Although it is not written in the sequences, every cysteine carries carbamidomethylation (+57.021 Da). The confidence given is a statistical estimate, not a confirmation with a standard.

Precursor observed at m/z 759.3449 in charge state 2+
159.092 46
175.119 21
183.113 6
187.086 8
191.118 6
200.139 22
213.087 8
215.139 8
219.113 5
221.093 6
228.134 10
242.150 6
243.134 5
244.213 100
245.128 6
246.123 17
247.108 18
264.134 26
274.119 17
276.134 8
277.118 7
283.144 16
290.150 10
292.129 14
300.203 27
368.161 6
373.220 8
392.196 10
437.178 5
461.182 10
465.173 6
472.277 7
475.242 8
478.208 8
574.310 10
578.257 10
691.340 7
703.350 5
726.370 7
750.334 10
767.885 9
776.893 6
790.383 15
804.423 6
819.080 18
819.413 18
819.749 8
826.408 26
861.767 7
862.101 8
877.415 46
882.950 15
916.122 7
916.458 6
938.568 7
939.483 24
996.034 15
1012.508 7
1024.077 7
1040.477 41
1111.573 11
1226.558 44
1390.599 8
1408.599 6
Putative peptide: QYWYSSEVWNR
Confidence: very strong
PTMs: none
Elemental formula: C71H92N18O20
Intensity explained: 35%
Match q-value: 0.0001
Assignments: 159.092 (imm. W), 877.415 (y7+), 1226.558 (y9+), 1040.477 (y8+), 264.134 (a2+), 175.119 (y1+), 274.119 (b2-H2O+), 790.383 (y6+), 292.129 (b2+), 750.334 (p-H2O++), 461.182 (b3-NH3+), 574.310 (y4+), 475.242 (y3+), 478.208 (b3+), 703.350 (y5+)

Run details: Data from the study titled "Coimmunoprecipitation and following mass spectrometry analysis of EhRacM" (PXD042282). The sample analysed here came from Entamoeba histolytica HM-1:IMSS. Sample details: strain: HM-1:IMSS; material: trophozoites; genotype: empty vector (pEhEx-HA mock); treatment: DSP crosslinking; medium: BIS medium; extract: anti-HA co-immunoprecipitation eluate. Peptides were produced with trypsin as the protease. Data acquired on Orbitrap Fusion Lumos.